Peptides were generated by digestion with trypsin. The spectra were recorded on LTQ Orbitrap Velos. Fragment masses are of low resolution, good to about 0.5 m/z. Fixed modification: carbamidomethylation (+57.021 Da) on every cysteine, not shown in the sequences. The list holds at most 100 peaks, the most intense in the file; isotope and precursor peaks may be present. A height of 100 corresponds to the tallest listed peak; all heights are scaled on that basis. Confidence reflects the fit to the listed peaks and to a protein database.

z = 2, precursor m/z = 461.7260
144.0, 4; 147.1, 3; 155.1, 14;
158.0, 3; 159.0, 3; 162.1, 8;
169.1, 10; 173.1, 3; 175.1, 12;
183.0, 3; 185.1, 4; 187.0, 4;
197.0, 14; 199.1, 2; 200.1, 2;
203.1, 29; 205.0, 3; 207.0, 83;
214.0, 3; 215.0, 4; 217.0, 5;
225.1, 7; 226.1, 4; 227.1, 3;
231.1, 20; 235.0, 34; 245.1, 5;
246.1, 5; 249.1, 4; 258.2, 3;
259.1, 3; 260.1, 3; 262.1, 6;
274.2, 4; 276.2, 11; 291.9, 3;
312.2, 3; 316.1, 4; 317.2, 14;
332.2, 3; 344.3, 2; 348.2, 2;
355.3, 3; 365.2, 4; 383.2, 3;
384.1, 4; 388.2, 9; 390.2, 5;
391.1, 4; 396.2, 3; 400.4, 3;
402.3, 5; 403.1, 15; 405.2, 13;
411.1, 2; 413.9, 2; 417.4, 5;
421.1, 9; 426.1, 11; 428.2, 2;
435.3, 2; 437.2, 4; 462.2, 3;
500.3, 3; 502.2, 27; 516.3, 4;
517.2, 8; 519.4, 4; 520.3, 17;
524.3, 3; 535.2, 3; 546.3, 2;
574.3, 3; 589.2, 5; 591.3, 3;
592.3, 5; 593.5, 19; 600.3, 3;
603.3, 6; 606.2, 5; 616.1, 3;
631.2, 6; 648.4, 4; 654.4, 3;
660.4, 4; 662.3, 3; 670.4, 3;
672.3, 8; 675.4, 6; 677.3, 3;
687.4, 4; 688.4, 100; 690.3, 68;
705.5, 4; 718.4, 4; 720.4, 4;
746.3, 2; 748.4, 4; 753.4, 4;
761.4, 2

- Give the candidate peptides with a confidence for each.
  SFGENAAAR
Match confidence: 0.99
Next best: none

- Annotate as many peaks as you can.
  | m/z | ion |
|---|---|
| 688.4 | y7 |
| 207.0 | a2 |
| 235.0 | b2 |
| 502.2 | y5 |
| 403.1 | b4-H2O |
| 317.2 | y3 |
| 175.1 | y1 |
| 421.1 | b4 |
| 388.2 | y4 |
| 517.2 | b5-H2O |
| 631.2 | y6 |
| 606.2 | b6 |
| 246.1 | y2 |
| 589.2 | b6-NH3 |
| 274.2 | b3-H2O |
| 535.2 | b5 |
| 158.0 | y1-NH3 |
| 677.3 | b7 |

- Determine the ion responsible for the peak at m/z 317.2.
  The annotation at m/z 317.2 is y3, which stands for the last 3 residues (AAR), charge 1+.